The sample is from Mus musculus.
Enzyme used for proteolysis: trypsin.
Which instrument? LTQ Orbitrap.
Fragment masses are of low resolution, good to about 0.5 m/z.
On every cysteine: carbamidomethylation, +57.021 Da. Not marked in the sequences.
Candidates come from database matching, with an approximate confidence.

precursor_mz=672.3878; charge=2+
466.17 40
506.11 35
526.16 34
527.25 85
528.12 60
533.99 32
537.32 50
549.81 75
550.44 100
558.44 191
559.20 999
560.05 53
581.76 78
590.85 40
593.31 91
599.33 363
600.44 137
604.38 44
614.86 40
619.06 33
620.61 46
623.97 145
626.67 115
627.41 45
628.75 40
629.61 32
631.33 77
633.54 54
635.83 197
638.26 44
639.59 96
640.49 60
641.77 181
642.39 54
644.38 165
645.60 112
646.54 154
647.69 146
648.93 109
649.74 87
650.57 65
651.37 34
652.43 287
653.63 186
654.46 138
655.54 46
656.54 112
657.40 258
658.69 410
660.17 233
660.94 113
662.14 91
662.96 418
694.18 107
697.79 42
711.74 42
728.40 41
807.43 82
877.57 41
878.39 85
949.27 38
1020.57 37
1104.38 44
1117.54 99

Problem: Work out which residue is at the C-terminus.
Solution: Lysine [K].

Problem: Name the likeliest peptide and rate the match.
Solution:
  LLPAAALTSEHSK[Label:13C(6)] [99%]

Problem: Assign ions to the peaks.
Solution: {"506.11": "y4", "537.32": "b6", "559.20": "y11^2+", "593.31": "y5", "662.96": "p-18^2+", "694.18": "y6", "807.43": "y7", "878.39": "y8", "1020.57": "y10", "1117.54": "y11"}